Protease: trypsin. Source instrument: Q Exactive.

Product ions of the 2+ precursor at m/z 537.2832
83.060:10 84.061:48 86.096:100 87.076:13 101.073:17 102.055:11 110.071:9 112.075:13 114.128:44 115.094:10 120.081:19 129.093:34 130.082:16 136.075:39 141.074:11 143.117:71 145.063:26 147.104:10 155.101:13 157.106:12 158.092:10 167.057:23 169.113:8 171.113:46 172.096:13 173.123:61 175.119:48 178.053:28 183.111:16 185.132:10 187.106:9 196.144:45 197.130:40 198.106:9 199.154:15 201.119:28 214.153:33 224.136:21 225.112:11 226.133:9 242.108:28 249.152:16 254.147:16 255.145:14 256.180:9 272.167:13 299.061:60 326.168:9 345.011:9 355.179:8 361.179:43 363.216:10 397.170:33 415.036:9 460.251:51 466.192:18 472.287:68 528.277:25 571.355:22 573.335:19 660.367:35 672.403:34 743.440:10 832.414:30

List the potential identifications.
QLD[Carbamidomethyl]SIVGER (high, 90%)

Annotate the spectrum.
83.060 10 ?
84.061 48 ?
86.096 100 imm. L/I
87.076 13 ?
101.073 17 a1
102.055 11 imm. E
110.071 9 ?
112.075 13 ?
114.128 44 ?
115.094 10 ?
120.081 19 ?
129.093 34 ?
130.082 16 ?
136.075 39 ?
141.074 11 ?
143.117 71 ?
145.063 26 ?
147.104 10 ?
155.101 13 ?
157.106 12 y1-H2O
158.092 10 y1-NH3
167.057 23 ?
169.113 8 ?
171.113 46 ?
172.096 13 ?
173.123 61 ?
175.119 48 y1
178.053 28 ?
183.111 16 ?
185.132 10 ?
187.106 9 ?
196.144 45 ?
197.130 40 ?
198.106 9 ?
199.154 15 ?
201.119 28 ?
214.153 33 a2
224.136 21 b2-H2O
225.112 11 ?
226.133 9 ?
242.108 28 ?
249.152 16 ?
254.147 16 ?
255.145 14 ?
256.180 9 ?
272.167 13 ?
299.061 60 ?
326.168 9 ?
345.011 9 ?
355.179 8 ?
361.179 43 y3
363.216 10 ?
397.170 33 b3-NH3
415.036 9 ?
460.251 51 y4
466.192 18 ?
472.287 68 ?
528.277 25 p-H2O^2+
571.355 22 ?
573.335 19 y5
660.367 35 y6
672.403 34 ?
743.440 10 ?
832.414 30 y7